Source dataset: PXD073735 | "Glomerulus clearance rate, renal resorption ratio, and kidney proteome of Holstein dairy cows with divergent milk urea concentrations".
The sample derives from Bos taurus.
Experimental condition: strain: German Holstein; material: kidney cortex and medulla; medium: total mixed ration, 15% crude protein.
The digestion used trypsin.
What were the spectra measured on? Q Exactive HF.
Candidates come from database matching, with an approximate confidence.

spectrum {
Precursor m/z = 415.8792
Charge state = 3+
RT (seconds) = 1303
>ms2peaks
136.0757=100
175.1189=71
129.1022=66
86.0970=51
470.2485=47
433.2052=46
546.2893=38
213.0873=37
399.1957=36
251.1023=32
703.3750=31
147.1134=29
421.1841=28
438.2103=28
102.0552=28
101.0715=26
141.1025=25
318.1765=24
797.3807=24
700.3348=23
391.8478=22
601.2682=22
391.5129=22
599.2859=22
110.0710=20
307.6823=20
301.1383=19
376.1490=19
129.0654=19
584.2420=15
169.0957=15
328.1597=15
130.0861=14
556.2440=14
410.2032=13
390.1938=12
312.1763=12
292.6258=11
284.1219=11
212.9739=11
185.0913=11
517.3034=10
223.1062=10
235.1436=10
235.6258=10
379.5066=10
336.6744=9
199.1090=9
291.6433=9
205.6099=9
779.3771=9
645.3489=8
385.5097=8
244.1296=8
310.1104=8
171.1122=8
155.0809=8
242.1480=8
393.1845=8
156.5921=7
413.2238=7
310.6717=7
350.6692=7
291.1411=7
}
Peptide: KGDHYVLN[Deamidated]GNK
Probability correct: 0.98
Formula: C54H84N16O18
Theoretical neutral mass: 1244.6150 Da
Precursor mass error: +0.7 ppm
Backbone bonds with an ion: 6 of 10
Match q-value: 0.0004
From protein: Isovaleryl-CoA dehydrogenase, mitochondrial (IVD, Q3SZI8)
Neutral mass: 1244.616 Da
Assignments: {"86.0970": "imm. L/I", "110.0710": "imm. H", "129.1022": "y1-18", "130.0861": "y1-17", "136.0757": "imm. Y", "147.1134": "y1", "169.0957": "b2-17", "244.1296": "y2-17", "284.1219": "b3-17", "292.6258": "b5-17^2", "301.1383": "b5^2", "318.1765": "y3", "350.6692": "b6^2", "410.2032": "precursor-17^3", "421.1841": "b4-17", "433.2052": "y4", "438.2103": "b4", "546.2893": "y5", "584.2420": "b5-17", "601.2682": "b5", "645.3489": "y6", "700.3348": "b6"}